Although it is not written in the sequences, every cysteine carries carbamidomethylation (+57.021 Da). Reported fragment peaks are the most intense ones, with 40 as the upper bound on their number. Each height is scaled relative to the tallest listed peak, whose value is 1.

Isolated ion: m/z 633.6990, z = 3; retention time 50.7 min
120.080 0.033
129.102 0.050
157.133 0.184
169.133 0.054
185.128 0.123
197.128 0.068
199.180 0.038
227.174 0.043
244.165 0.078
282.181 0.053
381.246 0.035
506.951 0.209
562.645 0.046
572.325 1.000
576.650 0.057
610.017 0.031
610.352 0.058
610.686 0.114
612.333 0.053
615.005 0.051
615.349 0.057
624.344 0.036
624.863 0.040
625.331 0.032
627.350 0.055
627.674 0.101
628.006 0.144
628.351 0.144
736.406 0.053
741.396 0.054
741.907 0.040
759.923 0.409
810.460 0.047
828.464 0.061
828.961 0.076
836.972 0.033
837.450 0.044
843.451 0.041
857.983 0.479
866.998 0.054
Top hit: ALPVPHFLQGALPKGEPK
Posterior probability: 90%
Calculated monoisotopic mass: 1898.0778 Da; Precursor error: -1.4 ppm; Explained intensity: 64%; Backbone bonds with an ion: 5 of 17; Precursor neutral mass: 1898.075 Da
Assigned peaks:
mz,ion
120.080,immonium F
129.102,y1-H2O+
157.133,a2+
185.128,b2+
244.165,y2+
282.181,b3+
381.246,b4+
572.325,y16+++
610.017,y17+++
610.352,y17+++ 13C
610.686,y17+++ 13C2
759.923,y14++
828.464,b16++
828.961,b16++ 13C
857.983,y16++

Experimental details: Sample conditions: run type: standard. Acquired with HCD fragmentation. Material: synthetic peptides.